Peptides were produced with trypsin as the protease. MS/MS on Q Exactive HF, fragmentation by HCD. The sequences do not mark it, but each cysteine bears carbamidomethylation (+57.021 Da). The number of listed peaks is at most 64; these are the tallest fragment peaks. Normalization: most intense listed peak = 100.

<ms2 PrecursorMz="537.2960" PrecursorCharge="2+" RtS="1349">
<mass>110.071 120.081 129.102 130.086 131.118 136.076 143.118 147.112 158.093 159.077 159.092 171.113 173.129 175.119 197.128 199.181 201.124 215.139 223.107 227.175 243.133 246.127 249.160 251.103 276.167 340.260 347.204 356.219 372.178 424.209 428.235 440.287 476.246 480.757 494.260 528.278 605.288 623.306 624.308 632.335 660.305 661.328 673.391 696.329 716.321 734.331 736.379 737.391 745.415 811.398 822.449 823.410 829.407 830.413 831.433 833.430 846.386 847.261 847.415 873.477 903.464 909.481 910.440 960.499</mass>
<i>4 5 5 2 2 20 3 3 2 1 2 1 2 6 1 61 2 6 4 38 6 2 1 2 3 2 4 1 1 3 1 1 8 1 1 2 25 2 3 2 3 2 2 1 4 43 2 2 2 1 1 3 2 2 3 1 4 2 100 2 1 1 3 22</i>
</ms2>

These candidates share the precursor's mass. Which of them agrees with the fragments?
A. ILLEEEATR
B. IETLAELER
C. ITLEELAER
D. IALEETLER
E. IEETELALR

Best fit: A

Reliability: very strong, 99%
Peak annotations:
ion	m/z
y1-NH3	158.093
y1	175.119
a2	199.181
int. LE-CO	215.139
b2	227.175
int. LE	243.133
y2	276.167
b3	340.260
y3	347.204
int. LLE	356.219
int. LEE	372.178
y7++	424.209
y4	476.246
y8++	480.757
y5	605.288
y6-H2O	716.321
y6	734.331
y7-H2O	829.407
y7	847.415
y8	960.499